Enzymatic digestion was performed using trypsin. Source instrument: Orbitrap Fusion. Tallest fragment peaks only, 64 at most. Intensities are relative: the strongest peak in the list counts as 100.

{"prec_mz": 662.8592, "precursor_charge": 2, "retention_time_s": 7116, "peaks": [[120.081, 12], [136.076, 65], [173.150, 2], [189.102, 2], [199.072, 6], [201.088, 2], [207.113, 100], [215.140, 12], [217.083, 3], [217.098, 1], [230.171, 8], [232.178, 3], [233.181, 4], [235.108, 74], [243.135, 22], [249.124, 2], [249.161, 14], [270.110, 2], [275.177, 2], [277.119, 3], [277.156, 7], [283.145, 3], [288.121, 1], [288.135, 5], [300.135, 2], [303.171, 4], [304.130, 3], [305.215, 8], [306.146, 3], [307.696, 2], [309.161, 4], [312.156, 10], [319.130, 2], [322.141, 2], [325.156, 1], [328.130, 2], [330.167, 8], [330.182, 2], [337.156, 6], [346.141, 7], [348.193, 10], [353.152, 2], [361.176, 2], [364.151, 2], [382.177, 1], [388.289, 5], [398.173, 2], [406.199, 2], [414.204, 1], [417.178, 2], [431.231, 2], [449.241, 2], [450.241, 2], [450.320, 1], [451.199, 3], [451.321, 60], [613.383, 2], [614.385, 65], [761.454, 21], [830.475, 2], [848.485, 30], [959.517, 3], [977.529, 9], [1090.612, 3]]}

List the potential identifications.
{"AYLESFYK[TMTpro]": 0.99}

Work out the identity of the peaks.
- imm F, 120.081
- imm Y, 136.076
- int(ES-H2O), 199.072
- a2, 207.113
- int(LE-CO), 215.140
- int(ES), 217.083
- b2-H2O, 217.098
- b2, 235.108
- int(LE), 243.135
- int(YL-CO), 249.161
- int(YL), 277.156
- cleaved tag, 305.215
- int(LES-H2O), 312.156
- int(LES), 330.167
- b3-H2O, 330.182
- int(ESF-H2O), 346.141
- b3, 348.193
- int(ESF), 364.151
- int(SFY), 398.173
- int(YLE), 406.199
- y1, 451.321
- y2, 614.385
- y3, 761.454
- y4-H2O, 830.475
- y4, 848.485
- y5-H2O, 959.517
- y5, 977.529
- y6, 1090.612

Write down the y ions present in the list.
y1, y2, y3, y4, y5 and y6.

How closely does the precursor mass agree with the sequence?
+0.2 ppm, based on a calculated m/z of 662.8590.